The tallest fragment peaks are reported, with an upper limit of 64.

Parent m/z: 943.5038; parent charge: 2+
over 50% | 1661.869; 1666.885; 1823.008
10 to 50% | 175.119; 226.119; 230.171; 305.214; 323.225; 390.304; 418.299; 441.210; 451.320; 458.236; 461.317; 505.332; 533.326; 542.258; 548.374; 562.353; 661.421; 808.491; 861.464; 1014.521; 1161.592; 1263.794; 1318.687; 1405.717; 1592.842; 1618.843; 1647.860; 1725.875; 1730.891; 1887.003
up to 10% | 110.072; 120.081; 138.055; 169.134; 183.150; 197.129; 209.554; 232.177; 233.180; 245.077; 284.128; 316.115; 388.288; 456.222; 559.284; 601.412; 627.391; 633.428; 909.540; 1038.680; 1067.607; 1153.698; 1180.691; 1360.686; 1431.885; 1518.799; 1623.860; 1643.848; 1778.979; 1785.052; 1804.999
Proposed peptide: [TMTpro]-LSGVFTTGIM[Oxidation]TPGER
Estimated confidence: confident
Mods: a TMTpro tag on the N-terminus and oxidation on M10 | Theoretical neutral mass: 1884.9940 Da | Error: -0.5 ppm | Backbone bonds with an ion: 11 of 14 | Taxon: Homo sapiens | Cleavage: one end was not made by the enzyme
Fragment assignments: 175.119 -> y1; 458.236 -> y4; 559.284 -> y5; 418.299 -> b1; 505.332 -> b2; 562.353 -> b3; 661.421 -> b4; 808.491 -> b5; 909.540 -> b6; 1067.607 -> b8; 1180.691 -> b9; 441.210 -> y4-NH3; 542.258 -> y5-NH3; 1014.521 -> y10-CH4SO; 1161.592 -> y11-CH4SO; 390.304 -> a1; 633.428 -> a4; 120.081 -> imm. F; 305.214 -> whole tag

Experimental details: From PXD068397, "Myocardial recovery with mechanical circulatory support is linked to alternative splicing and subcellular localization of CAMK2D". This sample is of Homo sapiens origin. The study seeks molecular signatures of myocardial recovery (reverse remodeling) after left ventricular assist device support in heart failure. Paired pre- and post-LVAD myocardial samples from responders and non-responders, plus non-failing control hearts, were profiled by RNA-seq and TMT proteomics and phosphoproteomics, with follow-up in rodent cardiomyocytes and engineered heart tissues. Protease: trypsin. The measurements were made on Q Exactive HF-X. Note that fragments of known charge are reported as if singly charged.